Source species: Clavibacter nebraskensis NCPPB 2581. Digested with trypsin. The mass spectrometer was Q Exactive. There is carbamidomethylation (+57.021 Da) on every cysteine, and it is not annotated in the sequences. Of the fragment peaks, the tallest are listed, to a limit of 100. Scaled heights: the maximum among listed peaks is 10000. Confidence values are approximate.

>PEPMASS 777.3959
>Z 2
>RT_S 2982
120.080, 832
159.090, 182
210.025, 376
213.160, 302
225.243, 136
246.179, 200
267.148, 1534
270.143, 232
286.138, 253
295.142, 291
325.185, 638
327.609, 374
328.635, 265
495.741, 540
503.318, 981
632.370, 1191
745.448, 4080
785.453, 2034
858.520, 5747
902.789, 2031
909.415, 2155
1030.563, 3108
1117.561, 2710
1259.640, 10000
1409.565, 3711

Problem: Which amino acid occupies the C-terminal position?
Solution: K, that is, lysine.

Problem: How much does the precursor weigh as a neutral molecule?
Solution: 1552.777 Da, from (m/z − 1.00728) × 2.

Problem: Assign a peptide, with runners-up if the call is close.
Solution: FFNDGDLIEGTVVK
Posterior probability: 0.99

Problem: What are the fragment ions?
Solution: {"246.179": "y2", "503.318": "y5", "632.370": "y6", "745.448": "y7", "858.520": "y8", "1030.563": "y10", "1259.640": "y12", "295.142": "b2", "267.148": "a2", "286.138": "int. GDL", "120.080": "imm F"}

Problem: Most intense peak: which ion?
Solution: Peak at m/z 1259.640, assigned y12: the last 12 residues (NDGDLIEGTVVK), charge 1+.